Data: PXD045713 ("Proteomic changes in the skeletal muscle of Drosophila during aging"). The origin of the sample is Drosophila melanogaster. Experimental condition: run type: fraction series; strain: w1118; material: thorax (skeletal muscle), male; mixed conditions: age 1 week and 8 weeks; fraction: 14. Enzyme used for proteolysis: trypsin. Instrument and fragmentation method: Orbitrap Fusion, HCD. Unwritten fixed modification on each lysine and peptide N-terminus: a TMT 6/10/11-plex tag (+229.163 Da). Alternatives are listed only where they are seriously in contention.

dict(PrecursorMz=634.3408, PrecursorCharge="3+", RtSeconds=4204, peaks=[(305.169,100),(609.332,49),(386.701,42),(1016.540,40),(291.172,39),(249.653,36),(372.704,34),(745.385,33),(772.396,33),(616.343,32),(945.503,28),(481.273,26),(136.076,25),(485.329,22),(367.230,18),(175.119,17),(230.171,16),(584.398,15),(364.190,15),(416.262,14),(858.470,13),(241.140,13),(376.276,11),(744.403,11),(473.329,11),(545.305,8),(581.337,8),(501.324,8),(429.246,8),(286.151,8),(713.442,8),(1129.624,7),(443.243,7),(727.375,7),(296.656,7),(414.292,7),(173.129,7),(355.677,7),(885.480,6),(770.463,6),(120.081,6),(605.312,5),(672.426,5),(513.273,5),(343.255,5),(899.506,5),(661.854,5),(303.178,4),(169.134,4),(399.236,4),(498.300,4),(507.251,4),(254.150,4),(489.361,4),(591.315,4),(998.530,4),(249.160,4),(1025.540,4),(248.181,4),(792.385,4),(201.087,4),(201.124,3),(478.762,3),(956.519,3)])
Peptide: HNQYIASLEAELQR (prob. 99%)
PTMs: only the fixed ones
Elemental formula: C80[13C]4H134N23[15N]O26
Calculated mass: 1900.0006 Da
Error: +0.0 ppm
Share of listed intensity explained: 69%
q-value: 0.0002
Residues whose order the peaks leave open: none
Matched peaks: 136.076 = immonium Y; 173.129 = int SL-CO; 175.119 = y1; 201.087 = int EA; 201.124 = int SL; 230.171 = tag ion; 241.140 = b2^2; 286.151 = y2-NH3; 296.656 = b3-NH3^2; 303.178 = y2; 305.169 = b3^2; 364.190 = y6-H2O^2; 367.230 = b1; 386.701 = b4^2; 399.236 = y3-NH3; 416.262 = y3; 443.243 = b5^2; 478.762 = b6^2; 481.273 = b2; 513.273 = b7-H2O^2; 545.305 = y4; 581.337 = a3; 609.332 = b3; 616.343 = y5; 727.375 = y6-H2O; 744.403 = a4; 745.385 = y6; 772.396 = b4; 858.470 = y7; 885.480 = b5; 945.503 = y8; 956.519 = b6; 998.530 = y9-H2O; 1016.540 = y9; 1025.540 = b7-H2O; 1129.624 = y10